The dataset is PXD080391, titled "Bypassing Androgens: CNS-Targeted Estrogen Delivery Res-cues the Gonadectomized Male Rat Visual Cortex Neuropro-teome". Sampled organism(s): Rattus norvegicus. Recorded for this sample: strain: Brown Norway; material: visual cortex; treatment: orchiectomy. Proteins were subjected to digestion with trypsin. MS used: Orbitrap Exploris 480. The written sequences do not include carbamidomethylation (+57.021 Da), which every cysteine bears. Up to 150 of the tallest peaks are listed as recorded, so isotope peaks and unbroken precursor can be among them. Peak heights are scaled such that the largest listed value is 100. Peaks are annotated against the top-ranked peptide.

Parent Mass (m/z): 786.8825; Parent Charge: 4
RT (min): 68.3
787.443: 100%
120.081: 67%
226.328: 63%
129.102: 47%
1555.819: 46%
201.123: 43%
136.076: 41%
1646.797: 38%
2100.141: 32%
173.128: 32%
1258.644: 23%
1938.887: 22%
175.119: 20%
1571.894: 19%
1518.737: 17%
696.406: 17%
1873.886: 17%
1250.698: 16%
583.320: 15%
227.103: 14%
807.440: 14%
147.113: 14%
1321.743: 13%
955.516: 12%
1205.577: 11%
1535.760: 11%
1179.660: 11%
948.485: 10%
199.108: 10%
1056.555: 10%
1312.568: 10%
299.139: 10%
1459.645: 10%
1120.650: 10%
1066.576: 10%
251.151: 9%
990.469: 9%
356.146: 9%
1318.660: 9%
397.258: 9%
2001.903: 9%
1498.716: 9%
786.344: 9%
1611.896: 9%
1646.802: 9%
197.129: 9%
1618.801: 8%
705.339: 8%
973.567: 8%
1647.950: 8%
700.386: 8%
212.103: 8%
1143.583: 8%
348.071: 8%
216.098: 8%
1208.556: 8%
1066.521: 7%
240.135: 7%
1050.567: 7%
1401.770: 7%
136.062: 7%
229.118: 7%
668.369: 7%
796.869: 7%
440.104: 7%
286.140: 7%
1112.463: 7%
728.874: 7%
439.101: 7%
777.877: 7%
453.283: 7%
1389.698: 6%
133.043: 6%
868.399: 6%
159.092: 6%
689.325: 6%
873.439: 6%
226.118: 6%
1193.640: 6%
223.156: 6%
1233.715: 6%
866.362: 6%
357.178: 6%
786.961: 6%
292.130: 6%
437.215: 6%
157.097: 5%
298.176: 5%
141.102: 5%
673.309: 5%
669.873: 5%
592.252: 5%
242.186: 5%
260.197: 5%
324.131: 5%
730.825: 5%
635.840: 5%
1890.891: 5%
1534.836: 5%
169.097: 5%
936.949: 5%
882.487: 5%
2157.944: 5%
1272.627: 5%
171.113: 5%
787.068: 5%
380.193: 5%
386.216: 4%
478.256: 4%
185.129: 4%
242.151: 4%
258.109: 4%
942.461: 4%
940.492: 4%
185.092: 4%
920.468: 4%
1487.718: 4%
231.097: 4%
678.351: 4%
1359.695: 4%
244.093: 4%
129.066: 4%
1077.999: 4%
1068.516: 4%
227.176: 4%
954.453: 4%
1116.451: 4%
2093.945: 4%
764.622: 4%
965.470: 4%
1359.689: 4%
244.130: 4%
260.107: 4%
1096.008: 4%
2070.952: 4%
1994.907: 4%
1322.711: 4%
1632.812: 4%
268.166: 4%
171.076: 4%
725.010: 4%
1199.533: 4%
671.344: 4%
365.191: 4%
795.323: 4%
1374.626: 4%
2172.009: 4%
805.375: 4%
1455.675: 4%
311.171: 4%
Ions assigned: 147.113 -> y1 | 260.197 -> y2 | 397.258 -> y3 | 583.320 -> y5 | 696.406 -> y6 | 478.256 -> y8(2+) | 1056.555 -> y9 | 1143.583 -> y10 | 1272.627 -> y11 | 1498.716 -> y13 | 592.252 -> b4 | 705.339 -> b5 | 868.399 -> b6 | 1068.516 -> b8 | 1205.577 -> b9 | 1318.660 -> b10 | 1389.698 -> b11 | 1518.737 -> b12 | 1646.797 -> b13 | 936.949 -> b15(2+) | 1374.626 -> b23(2+) | 129.102 -> y1-H2O | 242.186 -> y2-H2O | 807.440 -> y7-NH3 | 805.375 -> y14-NH3(2+) | 2070.952 -> b17-H2O | 2172.009 -> b18-H2O | 299.139 -> a2 | 1618.801 -> a13 | 324.131 -> int. ADH | 356.146 -> int. PEE | 437.215 -> int. LADH | 136.076 -> immonium Y
Top hit: YYQHLYSIHLAEQPEESTMQLADHIK
How sure: 99%
PTMs: none; Mass error: -0.4 ppm; Neutral mass: 3143.501 Da